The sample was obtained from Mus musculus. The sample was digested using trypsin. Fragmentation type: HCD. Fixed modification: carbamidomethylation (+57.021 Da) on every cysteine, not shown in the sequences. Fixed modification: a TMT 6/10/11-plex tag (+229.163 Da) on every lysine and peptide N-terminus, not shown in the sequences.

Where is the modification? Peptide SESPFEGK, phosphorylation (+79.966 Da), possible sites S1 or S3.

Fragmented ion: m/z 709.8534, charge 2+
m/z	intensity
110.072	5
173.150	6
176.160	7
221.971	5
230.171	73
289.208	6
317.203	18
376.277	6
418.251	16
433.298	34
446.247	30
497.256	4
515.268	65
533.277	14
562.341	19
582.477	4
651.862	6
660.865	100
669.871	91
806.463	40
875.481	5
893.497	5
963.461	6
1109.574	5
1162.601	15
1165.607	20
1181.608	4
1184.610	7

Result: site S3, SES(ph)PFEGK. The signal assigned to b1 at 317.203 and b2 at 446.247 is compatible with S3 and not with S1.

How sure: 0.99
Assigned peaks:
230.171,whole tag
289.208,a1
317.203,b1
376.277,y1
418.251,a2
433.298,y2
446.247,b2
515.268,b3-H3PO4
562.341,y3
660.865,precursor-H3PO4(2+)
806.463,y5
875.481,y6-H3PO4